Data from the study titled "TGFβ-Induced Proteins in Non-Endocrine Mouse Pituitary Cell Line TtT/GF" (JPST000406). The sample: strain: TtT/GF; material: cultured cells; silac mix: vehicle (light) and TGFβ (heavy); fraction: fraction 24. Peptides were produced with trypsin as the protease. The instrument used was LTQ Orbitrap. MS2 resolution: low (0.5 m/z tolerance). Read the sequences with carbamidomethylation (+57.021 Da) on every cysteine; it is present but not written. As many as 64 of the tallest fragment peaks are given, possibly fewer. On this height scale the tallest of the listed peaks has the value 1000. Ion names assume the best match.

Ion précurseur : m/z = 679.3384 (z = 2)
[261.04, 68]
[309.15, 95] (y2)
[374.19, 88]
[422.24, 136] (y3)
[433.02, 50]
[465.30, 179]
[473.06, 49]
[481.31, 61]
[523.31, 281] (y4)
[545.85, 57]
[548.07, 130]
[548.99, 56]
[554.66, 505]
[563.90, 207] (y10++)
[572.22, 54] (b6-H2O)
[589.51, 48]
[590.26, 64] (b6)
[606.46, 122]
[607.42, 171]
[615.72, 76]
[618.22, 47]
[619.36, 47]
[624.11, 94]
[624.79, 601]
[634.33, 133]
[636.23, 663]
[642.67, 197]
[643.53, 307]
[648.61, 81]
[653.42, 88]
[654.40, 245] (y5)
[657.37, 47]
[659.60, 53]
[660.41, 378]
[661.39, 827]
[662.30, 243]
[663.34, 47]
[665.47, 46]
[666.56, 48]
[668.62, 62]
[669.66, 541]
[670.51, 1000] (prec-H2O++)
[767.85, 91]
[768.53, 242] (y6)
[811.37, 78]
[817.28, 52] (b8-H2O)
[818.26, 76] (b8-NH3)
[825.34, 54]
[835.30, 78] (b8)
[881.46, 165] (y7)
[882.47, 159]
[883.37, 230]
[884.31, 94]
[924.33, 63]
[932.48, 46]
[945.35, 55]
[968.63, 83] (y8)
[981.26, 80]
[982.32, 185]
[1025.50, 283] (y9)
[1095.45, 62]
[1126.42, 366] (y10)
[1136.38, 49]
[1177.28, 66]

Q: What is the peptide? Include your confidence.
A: ACTGSLNMTLQR(+6), almost certain